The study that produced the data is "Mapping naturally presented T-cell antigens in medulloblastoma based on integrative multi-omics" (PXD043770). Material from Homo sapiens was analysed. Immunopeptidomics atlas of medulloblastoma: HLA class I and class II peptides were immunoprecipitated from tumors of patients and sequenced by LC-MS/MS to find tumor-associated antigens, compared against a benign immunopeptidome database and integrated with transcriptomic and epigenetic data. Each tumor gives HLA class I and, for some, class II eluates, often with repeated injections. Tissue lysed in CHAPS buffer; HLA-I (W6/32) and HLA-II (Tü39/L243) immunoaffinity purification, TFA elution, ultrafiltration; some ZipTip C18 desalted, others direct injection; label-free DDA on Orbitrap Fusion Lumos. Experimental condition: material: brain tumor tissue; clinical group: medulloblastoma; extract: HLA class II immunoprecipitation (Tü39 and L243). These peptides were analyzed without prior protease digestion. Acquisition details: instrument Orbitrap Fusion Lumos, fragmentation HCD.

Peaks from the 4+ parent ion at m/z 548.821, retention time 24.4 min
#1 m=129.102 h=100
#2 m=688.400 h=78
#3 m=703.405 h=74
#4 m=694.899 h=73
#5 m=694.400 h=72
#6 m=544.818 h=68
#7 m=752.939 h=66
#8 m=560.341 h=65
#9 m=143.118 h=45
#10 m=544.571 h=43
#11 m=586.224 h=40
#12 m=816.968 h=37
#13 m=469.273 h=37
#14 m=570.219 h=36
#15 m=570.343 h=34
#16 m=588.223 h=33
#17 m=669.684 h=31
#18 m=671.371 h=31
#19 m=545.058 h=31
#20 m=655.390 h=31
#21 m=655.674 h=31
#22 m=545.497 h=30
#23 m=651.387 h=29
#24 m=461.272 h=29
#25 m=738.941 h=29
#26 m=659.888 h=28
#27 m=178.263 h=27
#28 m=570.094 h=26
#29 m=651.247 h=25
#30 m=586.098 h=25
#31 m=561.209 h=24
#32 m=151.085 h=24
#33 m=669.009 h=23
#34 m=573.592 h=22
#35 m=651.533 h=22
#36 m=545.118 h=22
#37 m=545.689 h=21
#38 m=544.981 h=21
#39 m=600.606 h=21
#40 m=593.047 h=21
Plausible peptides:
* KKKRGSYRGGSISVQVNSIK: fairly confident
Elemental formula: C94H166N32O28; Calculated monoisotopic mass: 2191.2549 Da; Intensity explained: 47%; Bonds covered: 6 of 19; Measured neutral mass: 2191.255 Da; Order taken from the database: K3-I12, N17-K20
Ions assigned: 129.10 b2++, 461.27 y4, 469.27 b13+++, 544.98 b15+++, 560.34 y5, 659.89 b12++, 671.37 y6-NH3, 688.40 y6, 694.40 b13-H2O++, 694.90 b13-NH3++, 703.41 b13++, 752.94 b14++, 816.97 b15++